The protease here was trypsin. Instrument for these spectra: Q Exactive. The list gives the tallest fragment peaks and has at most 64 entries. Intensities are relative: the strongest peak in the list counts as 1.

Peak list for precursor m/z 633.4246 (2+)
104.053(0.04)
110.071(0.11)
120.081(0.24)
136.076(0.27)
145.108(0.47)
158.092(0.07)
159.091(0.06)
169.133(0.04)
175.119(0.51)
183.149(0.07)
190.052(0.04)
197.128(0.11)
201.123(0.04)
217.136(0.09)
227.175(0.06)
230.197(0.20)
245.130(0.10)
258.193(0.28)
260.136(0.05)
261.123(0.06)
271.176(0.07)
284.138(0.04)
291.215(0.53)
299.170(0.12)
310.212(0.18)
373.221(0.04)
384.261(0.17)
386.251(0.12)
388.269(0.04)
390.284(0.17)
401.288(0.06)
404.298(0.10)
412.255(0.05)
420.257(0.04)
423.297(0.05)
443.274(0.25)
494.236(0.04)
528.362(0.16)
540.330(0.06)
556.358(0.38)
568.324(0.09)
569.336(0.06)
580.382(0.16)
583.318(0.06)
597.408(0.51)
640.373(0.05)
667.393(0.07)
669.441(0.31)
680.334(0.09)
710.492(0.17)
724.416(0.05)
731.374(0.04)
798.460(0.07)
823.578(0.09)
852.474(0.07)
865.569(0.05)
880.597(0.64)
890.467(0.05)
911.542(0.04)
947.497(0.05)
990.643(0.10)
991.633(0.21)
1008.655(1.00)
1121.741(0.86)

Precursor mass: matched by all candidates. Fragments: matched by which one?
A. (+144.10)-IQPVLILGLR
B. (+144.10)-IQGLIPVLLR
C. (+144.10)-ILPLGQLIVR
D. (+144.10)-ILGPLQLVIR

Answer: B

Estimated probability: 0.99
Identified fragments: y1 175.119, y3 401.288, y5 597.408, y6 710.492, y7 823.578, y8 880.597, y9 1008.655, b1 258.193, b2 386.251, b3 443.274, b4 556.358, b5 669.441, b7 865.569, y1-NH3 158.092, y2-NH3 271.176, y3-NH3 384.261, y5-NH3 580.382, y9-NH3 991.633, a1 230.197, a4 528.362, int PV-CO 169.133, int PV 197.128, int LI 227.175, int QGL 299.170, int IPV 310.212, int QGLI 412.255, int LIPV 423.297, whole tag 145.108